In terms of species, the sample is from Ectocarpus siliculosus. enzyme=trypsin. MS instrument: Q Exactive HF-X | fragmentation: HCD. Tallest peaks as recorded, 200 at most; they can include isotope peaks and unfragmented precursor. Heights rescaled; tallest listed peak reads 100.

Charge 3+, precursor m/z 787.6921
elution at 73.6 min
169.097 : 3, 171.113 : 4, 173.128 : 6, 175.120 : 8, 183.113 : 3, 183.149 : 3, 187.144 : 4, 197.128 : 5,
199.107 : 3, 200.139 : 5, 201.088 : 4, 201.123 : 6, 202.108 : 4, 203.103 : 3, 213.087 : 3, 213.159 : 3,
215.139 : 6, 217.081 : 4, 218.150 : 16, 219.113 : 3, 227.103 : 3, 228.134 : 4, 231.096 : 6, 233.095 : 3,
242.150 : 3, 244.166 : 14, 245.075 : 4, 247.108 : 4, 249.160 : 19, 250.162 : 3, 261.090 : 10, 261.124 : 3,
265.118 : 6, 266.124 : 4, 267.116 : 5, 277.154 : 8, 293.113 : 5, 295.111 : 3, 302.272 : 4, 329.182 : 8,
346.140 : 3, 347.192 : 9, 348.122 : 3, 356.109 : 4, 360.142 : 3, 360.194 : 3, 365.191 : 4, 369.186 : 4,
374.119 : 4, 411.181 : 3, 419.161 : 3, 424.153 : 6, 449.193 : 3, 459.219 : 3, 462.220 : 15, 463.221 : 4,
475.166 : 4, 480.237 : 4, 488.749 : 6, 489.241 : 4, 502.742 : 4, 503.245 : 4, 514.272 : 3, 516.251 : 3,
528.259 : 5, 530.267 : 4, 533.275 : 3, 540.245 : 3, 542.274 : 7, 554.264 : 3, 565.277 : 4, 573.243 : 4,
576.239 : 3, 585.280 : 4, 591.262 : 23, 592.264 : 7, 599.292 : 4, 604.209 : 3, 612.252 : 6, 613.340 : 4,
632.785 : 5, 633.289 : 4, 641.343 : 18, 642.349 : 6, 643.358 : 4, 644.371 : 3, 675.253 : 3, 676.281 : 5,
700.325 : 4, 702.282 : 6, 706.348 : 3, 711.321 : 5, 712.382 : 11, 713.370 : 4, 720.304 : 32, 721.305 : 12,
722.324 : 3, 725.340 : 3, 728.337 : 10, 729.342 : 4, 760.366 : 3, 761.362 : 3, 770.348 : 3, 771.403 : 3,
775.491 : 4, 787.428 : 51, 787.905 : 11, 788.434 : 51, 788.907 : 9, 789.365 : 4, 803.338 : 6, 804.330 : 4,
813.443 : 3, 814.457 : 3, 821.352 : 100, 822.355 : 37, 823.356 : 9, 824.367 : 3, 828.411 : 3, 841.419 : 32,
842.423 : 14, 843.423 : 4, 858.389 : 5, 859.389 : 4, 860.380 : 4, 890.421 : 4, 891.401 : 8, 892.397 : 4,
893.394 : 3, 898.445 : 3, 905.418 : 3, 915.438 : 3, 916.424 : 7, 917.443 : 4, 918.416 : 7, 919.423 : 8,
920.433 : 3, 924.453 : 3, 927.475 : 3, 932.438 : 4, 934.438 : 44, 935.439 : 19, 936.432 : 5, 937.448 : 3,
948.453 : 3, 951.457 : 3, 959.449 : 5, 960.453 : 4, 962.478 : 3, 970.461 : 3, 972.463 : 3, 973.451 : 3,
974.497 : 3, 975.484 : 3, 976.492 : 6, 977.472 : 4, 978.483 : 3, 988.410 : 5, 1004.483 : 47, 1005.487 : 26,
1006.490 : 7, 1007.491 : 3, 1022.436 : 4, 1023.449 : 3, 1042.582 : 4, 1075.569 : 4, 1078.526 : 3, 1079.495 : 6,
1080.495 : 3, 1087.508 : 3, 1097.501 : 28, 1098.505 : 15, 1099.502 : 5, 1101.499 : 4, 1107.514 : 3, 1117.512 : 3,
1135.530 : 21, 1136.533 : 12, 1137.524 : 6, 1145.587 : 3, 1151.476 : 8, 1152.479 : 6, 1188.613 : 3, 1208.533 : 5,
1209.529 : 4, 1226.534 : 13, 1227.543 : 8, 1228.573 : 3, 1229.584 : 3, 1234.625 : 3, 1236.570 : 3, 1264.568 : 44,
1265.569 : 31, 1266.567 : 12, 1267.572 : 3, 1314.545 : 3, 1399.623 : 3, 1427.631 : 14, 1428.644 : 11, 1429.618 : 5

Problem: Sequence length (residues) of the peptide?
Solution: 20 residues long.

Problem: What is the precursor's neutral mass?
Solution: 2360.054 Da, found by subtracting 1.00728 from the m/z and multiplying the difference by 3.

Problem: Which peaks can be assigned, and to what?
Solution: y7 (821.352), b9 (1004.483), y8 (934.438), b11 (1264.568), y7 isotope (822.355), b8 (841.419), y6 (720.304), b11 isotope (1265.569), y9 (1097.501), b9 isotope (1005.487), y5 (591.262), b10 (1135.530), y8 isotope (935.439), a2 (249.160), b6 (641.343), y2 (218.150), y9 isotope (1098.505), y4 (462.220), b12 (1427.631), b8 isotope (842.423), y10 (1226.534), b10 isotope (1136.533), y6 isotope (721.305), b11 2nd isotope (1266.567), b7 (712.382), b12 isotope (1428.644), internal ME (261.090), y3 (347.192), y7 2nd isotope (823.356), y3-H2O (329.182), y10 isotope (1227.543), b2 (277.154), b5 (542.274), b9 2nd isotope (1006.490), y8-H2O (916.424), y5 isotope (592.264), y7-H2O (803.338), internal EY-CO (265.118), internal LT (215.139), internal TE (231.096), b6 isotope (642.349), y9-H2O (1079.495), a9 (976.492), internal EYM (424.153), y2-NH3 (201.123), internal YM-CO (267.116), b11++ (632.785), y10-H2O (1208.533), y9 2nd isotope (1099.502), internal EY (293.113), internal LT-H2O (197.128), y2-H2O (200.139), internal ED-CO (217.081), b9++ isotope (503.245), internal TEED (475.166), internal VAEY (463.221), internal VA (171.113), internal LT-CO (187.144), internal AE (201.088), b11++ isotope (633.289), internal GAH (266.124), internal EED-H2O (356.109), b9++ (502.742), y7-NH3 (804.330), internal EED (374.119), internal ED (245.075), b8 2nd isotope (843.423), internal GAHV (365.191), b6 2nd isotope (643.358), y10-H2O isotope (1209.529), b11 3rd isotope (1267.572), a11 (1236.570), internal YM (295.111), internal TE-H2O (213.087), y9-H2O isotope (1080.495), y9-H2O++ (540.245), b9 3rd isotope (1007.491), internal TEE (360.142), b10-H2O (1117.512), y7++ (411.181), a2 isotope (250.162), internal TE-CO (203.103), internal ME-CO (233.095)

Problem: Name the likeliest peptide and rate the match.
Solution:
- IYGAHVAEYMEYLTEEDEAK (confident)

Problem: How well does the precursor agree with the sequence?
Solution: Error in ppm: +1.1 (calculated m/z 787.6912).

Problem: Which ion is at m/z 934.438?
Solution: The m/z 934.438 peak is y8, meaning the last 8 residues (LTEEDEAK), charge 1+.